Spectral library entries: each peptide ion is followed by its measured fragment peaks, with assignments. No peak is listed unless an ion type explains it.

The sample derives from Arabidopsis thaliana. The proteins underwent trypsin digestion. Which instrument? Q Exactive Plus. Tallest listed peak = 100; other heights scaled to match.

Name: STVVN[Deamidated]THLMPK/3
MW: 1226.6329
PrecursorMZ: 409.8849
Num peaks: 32
86.10 39 Imm-L/I
101.11 13 Imm-K
104.05 4 Imm-M
110.07 16 Imm-H
129.10 90 y1-H2O
130.09 18 y1-NH3
147.11 47 y1
161.09 65 a2
171.08 20 b2-H2O
188.10 5 y3++
189.09 40 b2
226.15 25 y2-H2O
244.17 100 y2
270.14 14 b3-H2O
313.18 10 y5++
352.20 5 internal-THL
354.14 11 internal-N[Deamidated]TH
361.68 3 b7-H2O++
363.70 16 y6++
375.20 15 y3
382.19 4 internal-HLM
421.22 27 y7++
461.74 4 y8-H2O++
467.23 31 internal-N[Deamidated]THL
470.75 24 y8++
483.24 5 internal-THLM
488.29 9 y4
520.29 4 y9++
625.35 10 y5
726.40 11 y6
841.42 55 y7
940.49 13 y8
Estimated confidence: 99%

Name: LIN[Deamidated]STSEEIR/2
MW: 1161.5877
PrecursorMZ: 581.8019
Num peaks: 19
86.10 91 Imm-L/I
175.07 1 internal-N[Deamidated]S-CO
175.12 6 y1
199.18 87 a2
203.07 1 internal-N[Deamidated]S
227.18 16 b2
229.12 1 internal-IN[Deamidated]
288.20 7 y2
316.15 1 internal-IN[Deamidated]S
417.24 3 y3
525.26 1 y9++
546.29 2 y4
633.32 6 y5
734.37 10 y6
821.40 16 y7
918.41 5 y8-H2O
919.41 7 y8-NH3
936.43 100 y8
1049.51 5 y9
Estimated confidence: 99%

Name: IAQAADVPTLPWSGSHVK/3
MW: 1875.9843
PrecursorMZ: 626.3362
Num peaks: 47
129.10 16 y1-H2O
130.09 6 y1-NH3
143.08 13 internal-AA
147.11 10 y1
157.13 44 a2
159.09 6 Imm-W
169.13 9 internal-VP-CO
171.11 7 internal-PT-CO
181.10 15 internal-PT-H2O
185.13 51 b2
187.07 3 internal-AD
187.14 3 internal-TL-CO
197.13 4 internal-VP
199.11 8 internal-PT
200.10 11 internal-AQ
215.14 6 internal-TL
256.14 8 internal-PW-CO
258.11 13 internal-AAD
271.14 7 internal-AQA
284.14 8 internal-PW
286.14 3 internal-ADV
294.18 11 internal-PTL-H2O
312.19 6 internal-PTL
313.19 13 b3
342.18 4 internal-AQAA
357.18 9 internal-AADV
383.24 4 y3
384.22 4 b4
386.17 5 internal-QAAD
440.22 5 y8-H2O++
449.23 34 y8++
455.26 3 b5
505.78 5 y9++
527.29 9 y5
570.29 8 b6
604.83 12 y11++
614.33 32 y6
641.36 4 a7
651.35 9 b7-H2O
669.36 18 b7
800.40 20 y7
849.45 5 b9-H2O
897.46 100 y8
1010.54 7 y9
1111.59 5 y10
1190.64 3 y11-H2O
1208.64 32 y11
Estimated confidence: 99%

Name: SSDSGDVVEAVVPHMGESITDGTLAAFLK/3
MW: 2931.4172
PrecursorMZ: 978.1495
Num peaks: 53
201.09 4 internal-EA
203.07 8 internal-SD
229.12 5 internal-VE
235.12 23 internal-PH
260.09 13 internal-DSG
260.20 11 y2
272.09 18 b3-H2O
290.10 17 b3
300.16 23 internal-VEA
359.16 8 internal-SGDV
366.16 4 internal-PHM
375.12 17 internal-DSGD
377.13 10 b4
399.22 26 internal-VVEA
407.27 13 y3
416.14 5 b5-H2O
434.15 5 b5
478.30 11 y4
531.17 24 b6-H2O
549.18 30 b6
549.34 9 y5
552.22 6 internal-PHMGE
620.25 10 a7
630.24 19 b7-H2O
648.25 27 b7
729.30 7 b8-H2O
747.32 11 b8
820.50 22 y8
845.93 22 y16++
885.46 7 y17-H2O++
894.46 100 y17++
935.52 7 y9
943.99 27 y18++
947.39 7 b10
993.53 8 y19++
1029.05 17 y20++
1036.57 19 y10
1046.46 6 b11
1084.56 7 y21-H2O++
1093.57 25 y21++
1143.10 27 y22++
1149.66 5 y11
1192.64 8 y23++
1236.69 12 y12
1250.16 4 y24++
1278.66 7 y25++
1365.74 4 y13
1422.75 28 y14
1553.79 20 y15
1690.86 7 y16
1769.89 4 y17-H2O
1787.91 63 y17
1886.97 5 y18
Estimated confidence: 99%

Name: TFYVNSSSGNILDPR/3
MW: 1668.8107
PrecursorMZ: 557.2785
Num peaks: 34
120.08 8 Imm-F
136.08 14 Imm-Y
158.09 1 y1-NH3
172.07 2 internal-GN
175.12 10 y1
199.18 3 internal-IL-CO
200.14 2 internal-NI-CO
201.12 2 internal-LD-CO
202.08 2 internal-NS
221.13 26 a2
227.18 2 internal-IL
228.13 2 internal-NI
229.12 1 internal-LD
235.14 7 internal-YV-CO
249.12 11 b2
254.16 2 y2-H2O
255.15 3 y2-NH3
259.10 2 internal-SGN
263.14 3 internal-YV
272.17 100 y2
326.17 1 internal-LDP
377.18 2 internal-YVN
387.20 3 y3
412.19 7 b3
500.28 7 y4
511.26 3 b4
613.36 2 y5
694.32 1 b6-H2O
712.33 1 b6
727.41 2 y6
767.41 1 y7-NH3
784.43 3 y7
854.44 1 y8-NH3
871.46 2 y8
Estimated confidence: 99%